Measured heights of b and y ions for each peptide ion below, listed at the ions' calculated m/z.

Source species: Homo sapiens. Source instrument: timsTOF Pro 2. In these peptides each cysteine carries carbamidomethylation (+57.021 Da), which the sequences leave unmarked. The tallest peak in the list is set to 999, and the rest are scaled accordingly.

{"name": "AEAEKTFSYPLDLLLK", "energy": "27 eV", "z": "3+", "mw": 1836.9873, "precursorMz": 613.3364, "mz_array": [406.2680,486.3650,601.3920,676.8221,714.4760,811.5287,819.4611,846.4482,864.4098], "intensity_array": [350,100,320,430,699,999,250,100,100], "ion": ["y7^2","y4","y5","b12^2","y6","y7","y14^2","b15^2","b8"]}

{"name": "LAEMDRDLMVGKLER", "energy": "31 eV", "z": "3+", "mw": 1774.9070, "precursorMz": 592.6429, "mz_array": [301.6847,304.1616,416.1869,416.7391,417.2456,545.3406,602.3621,608.8452,616.2941,666.3586,680.3416,701.4304,731.8789,796.4001,831.3665,831.9188,832.4709,944.4506,945.5550,1075.4911,1174.5594,1231.5809], "intensity_array": [416,519,184,184,264,392,999,807,216,312,304,400,464,935,320,480,120,176,192,416,168,184], "ion": ["y5^2","y2","b7^2","y7^2","y3","y4","y5","y10^2","b11^2","y11^2","b12^2","y6","y12^2","y13^2","b7","y14^2","y7","b8","y8","b9","b10","b11"]}

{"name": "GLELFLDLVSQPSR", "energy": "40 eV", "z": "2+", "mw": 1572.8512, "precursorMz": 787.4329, "mz_array": [359.2037,487.2623,574.2944,673.3628,786.4468,1014.5579,1274.7103], "intensity_array": [363,636,575,696,439,999,424], "ion": ["y3","y4","y5","y6","y7","y9","y11"]}

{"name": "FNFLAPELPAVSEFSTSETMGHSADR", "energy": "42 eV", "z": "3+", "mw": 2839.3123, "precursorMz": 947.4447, "mz_array": [262.1186,361.1830,409.1870,437.6954,448.2150,522.2711,585.2739,593.3082,596.2566,642.2954,773.3359,874.3836,906.3969,932.4876,954.9233,1003.4261,1011.4653,1090.4583,1124.5129,1160.0315,1191.5059,1216.5736,1278.5380,1290.1078,1347.1293,1425.6063,1554.6489,1641.6809], "intensity_array": [850,385,502,391,267,155,68,168,217,143,68,87,136,136,254,68,93,143,999,397,62,279,74,316,329,68,149,74], "ion": ["b2","y3","b3","y8^2","y4","b4","y5","b5","y11^2","y6","y7","y8","y17^2","b8","y18^2","y9","y19^2","y10","y21^2","y22^2","y11","y23^2","y12","y24^2","y25^2","y13","y14","y15"]}

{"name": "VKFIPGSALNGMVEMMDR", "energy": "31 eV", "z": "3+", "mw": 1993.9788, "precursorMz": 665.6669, "mz_array": [290.1459,375.2391,390.6726,400.7369,421.1864,488.3231,542.8111,552.2269,681.2695,754.3387,780.3379,800.4665,911.3784,968.3998,1082.4427,1084.6150,1195.5269,1215.6554,1314.7239], "intensity_array": [269,544,372,227,379,193,165,338,999,138,186,179,462,613,379,152,207,344,145], "ion": ["y2","b3","y6^2","b8^2","y3","b4","b11^2","y4","y5","y14^2","y6","b8","y7","y8","y9","b11","y10","b12","b13"]}

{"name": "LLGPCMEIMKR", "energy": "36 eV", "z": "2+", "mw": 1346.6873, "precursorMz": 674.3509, "mz_array": [227.1754,284.1969,303.2139,434.2544,541.2803,547.3384,676.3810,801.3633,807.4216,967.4522,1045.4879,1064.5050,1121.5264,1234.6105], "intensity_array": [203,363,328,161,189,335,999,77,321,335,77,265,747,147], "ion": ["b2","b3","y2","y3","b5","y4","y5","b7","y6","y7","b9","y8","y9","y10"]}

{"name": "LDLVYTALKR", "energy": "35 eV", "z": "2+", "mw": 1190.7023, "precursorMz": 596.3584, "mz_array": [229.1183,303.2139,342.2024,416.2980,441.2708,487.3351,588.3828,751.4461,850.5145,963.5986,1078.6255], "intensity_array": [244,61,405,139,289,205,316,999,61,289,266], "ion": ["b2","y2","b3","y3","b4","y4","y5","y6","y7","y8","y9"]}

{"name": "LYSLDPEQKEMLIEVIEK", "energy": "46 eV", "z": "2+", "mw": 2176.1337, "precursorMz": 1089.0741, "mz_array": [389.2395,488.3079,592.2977,617.3505,1074.5466,1359.7552,1689.8405], "intensity_array": [366,268,999,828,244,244,512], "ion": ["y3","y4","b5","y5","b9","y11","b14"]}

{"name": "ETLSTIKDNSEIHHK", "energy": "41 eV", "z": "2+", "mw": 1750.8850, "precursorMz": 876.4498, "mz_array": [284.1717,344.1816,421.2306,431.2137,532.2613,864.4323,979.4592,1089.5422,1107.5542,1220.6382,1321.6859,1331.6689,1468.7278], "intensity_array": [901,999,215,196,255,450,215,196,215,548,431,999,431], "ion": ["y2","b3","y3","b4","b5","y7","y8","b10","y9","y10","y11","b12","b13"]}

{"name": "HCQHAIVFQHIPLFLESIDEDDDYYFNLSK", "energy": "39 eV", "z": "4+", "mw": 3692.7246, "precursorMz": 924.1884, "mz_array": [234.1448,298.0968,347.2289,374.1714,426.1554,461.2718,561.2691,563.2144,608.3402,629.7985,634.2515,686.3406,747.3355,762.3123,771.4036,791.4090,864.9432,921.4852,934.4669,986.0065,993.4724,1029.5226,1049.4939,1164.5208,1258.5898,1279.5477,1323.1263,1371.6738,1380.6398,1408.5903,1523.6173], "intensity_array": [232,598,392,473,214,187,428,223,392,651,473,999,214,464,473,473,428,98,98,259,89,241,107,89,205,223,410,303,98,196,205], "ion": ["y2","b2","y3","b6^2","b3","y4","b9^2","b4","y5","b10^2","b5","b11^2","b6","y12^2","y6","b13^2","b14^2","b15^2","y7","b16^2","b8","b17^2","y8","y9","b10","y10","b22^2","b11","b23^2","y11","y12"]}

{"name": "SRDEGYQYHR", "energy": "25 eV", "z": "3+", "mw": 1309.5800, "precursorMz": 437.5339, "mz_array": [312.1779,359.1674,475.2412,488.2100,545.2314,603.2997,708.2947,766.3631], "intensity_array": [130,283,216,394,999,380,307,115], "ion": ["y2","b3","y3","b4","b5","y4","b6","y5"]}

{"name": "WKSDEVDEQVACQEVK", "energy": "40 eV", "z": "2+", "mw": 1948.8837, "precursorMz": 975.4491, "mz_array": [315.1815,402.2136,503.2824,517.2405,646.2831,663.3130,734.3502,745.3515,833.4186,860.3785,961.4772,989.4211,1090.5198,1205.5466,1216.5481,1287.5852,1304.6151,1433.6577,1635.7167], "intensity_array": [762,526,749,315,145,171,421,605,697,289,131,302,657,999,408,131,302,315,447], "ion": ["b2","b3","y4","b4","b5","y5","y6","b6","y7","b7","y8","b8","y9","y10","b10","b11","y11","y12","y14"]}

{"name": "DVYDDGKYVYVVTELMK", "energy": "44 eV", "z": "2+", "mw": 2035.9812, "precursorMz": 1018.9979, "mz_array": [391.2374,621.3276,665.2413,720.3961,793.3363,819.4645,956.3996,982.5278,1055.4680,1244.6595,1317.5997,1372.7545,1429.7760,1517.7158], "intensity_array": [974,999,275,874,300,275,250,250,624,300,275,275,674,325], "ion": ["y3","y5","b6","y6","b7","y7","b8","y8","b9","y10","b11","y11","y12","b13"]}

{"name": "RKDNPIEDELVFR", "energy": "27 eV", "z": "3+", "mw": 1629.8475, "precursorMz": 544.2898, "mz_array": [306.1666,322.1874,362.7086,400.2303,421.2558,427.2299,484.7434,514.2732,534.3398,559.2980,605.8068,663.3824,778.4094,907.4520,1020.5360], "intensity_array": [480,176,176,496,96,631,328,999,655,336,448,104,200,352,176], "ion": ["b5^2","y2","b6^2","b3","y3","b7^2","b8^2","b4","y4","y9^2","b10^2","y5","y6","y7","y8"]}